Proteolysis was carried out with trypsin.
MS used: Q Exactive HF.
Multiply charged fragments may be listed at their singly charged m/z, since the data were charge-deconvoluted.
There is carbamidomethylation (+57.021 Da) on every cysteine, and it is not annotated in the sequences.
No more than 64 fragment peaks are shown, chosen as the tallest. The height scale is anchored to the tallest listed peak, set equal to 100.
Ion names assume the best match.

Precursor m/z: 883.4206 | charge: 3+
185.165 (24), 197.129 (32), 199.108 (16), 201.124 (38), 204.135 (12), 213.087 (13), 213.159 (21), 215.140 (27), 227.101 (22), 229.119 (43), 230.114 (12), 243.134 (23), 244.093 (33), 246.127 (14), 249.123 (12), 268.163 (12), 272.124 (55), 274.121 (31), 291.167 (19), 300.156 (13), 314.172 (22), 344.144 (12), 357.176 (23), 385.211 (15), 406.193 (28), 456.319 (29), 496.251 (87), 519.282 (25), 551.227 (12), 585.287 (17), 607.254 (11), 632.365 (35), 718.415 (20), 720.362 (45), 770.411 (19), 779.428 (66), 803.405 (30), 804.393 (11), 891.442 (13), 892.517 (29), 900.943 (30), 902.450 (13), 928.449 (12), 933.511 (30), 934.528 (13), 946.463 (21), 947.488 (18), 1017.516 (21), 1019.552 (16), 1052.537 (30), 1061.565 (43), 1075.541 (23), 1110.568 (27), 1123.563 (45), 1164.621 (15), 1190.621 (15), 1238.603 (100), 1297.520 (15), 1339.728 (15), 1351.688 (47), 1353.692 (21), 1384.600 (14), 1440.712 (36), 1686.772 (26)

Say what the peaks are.
204.14 -> y2, 291.17 -> y3, 406.19 -> y4, 519.28 -> y5, 632.37 -> y6, 779.43 -> y7, 892.52 -> y8, 1052.54 -> y9, 1123.56 -> y10, 1238.60 -> y11, 1351.69 -> y12, 274.12 -> b2, 551.23 -> b4, 246.13 -> a2, 300.16 -> internal-LDA, 385.21 -> internal-GVLD

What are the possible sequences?
SWNYGQFEEGVLDACLFILDSGK
Confidence: 90%

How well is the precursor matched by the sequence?
Calculated m/z: 883.4161; error: +5.1 ppm.

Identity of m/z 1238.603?
m/z: 1238.603 | Ion: y11 | Description: the last 11 residues (DACLFILDSGK), charge 1+

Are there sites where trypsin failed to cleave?
It has none.